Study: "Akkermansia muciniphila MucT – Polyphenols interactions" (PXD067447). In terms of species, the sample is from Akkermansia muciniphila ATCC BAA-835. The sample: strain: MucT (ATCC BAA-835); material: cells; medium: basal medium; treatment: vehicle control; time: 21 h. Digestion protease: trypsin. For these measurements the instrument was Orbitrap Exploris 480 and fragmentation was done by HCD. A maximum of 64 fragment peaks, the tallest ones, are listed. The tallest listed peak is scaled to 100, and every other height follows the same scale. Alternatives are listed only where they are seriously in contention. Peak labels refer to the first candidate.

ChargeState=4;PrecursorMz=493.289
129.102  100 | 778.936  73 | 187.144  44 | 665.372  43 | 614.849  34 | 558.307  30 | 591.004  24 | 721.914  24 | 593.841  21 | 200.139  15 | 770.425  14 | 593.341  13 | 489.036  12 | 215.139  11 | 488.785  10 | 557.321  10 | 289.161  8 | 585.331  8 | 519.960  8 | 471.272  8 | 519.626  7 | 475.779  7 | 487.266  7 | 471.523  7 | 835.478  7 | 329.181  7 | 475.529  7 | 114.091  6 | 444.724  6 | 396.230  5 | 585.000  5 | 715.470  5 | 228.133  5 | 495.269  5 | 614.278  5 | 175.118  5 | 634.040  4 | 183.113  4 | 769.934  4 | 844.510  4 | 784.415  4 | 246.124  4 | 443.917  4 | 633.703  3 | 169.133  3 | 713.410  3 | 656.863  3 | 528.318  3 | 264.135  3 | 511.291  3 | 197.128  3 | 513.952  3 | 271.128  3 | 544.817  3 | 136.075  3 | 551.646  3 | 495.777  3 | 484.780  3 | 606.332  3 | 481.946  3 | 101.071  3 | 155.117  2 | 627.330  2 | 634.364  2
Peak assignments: 175.12 is y1 | 289.16 is y2 | 444.72 is y6^2 | 558.31 is y8^2 | 614.85 is y9^2 | 665.37 is y10^2 | 443.92 is y10^3 | 721.91 is y11^2 | 778.94 is y12^2 | 519.63 is y12^3 | 835.48 is y13^2 | 557.32 is y13^3 | 591.00 is y14^3 | 633.70 is y15^3 | 475.53 is y15^4 | 200.14 is b2 | 528.32 is b5 | 606.33 is y9-NH3^2 | 656.86 is y10-NH3^2 | 769.93 is y12-H2O^2 | 770.43 is y12-NH3^2 | 183.11 is b2-NH3 | 511.29 is b5-NH3 | 488.79 is p-H2O^4 | 187.14 is int(TL-CO) | 197.13 is int(TL-H2O) | 215.14 is int(TL) | 228.13 is int(LN) | 329.18 is int(TLN) | 101.07 is Imm-Q | 475.78 is y15^4 isotope | 489.04 is p-H2O^4 isotope | 519.96 is y12^3 isotope | 634.04 is y15^3 isotope
Matches:
1. AKTLNLTLKVWRQENR | confident, 99%
Calculated mass: 1969.1221 Da
Protein's organism: Akkermansia muciniphila
Observed mass: 1969.127 Da
Stretches of unproven order: K9-V10, W11-E14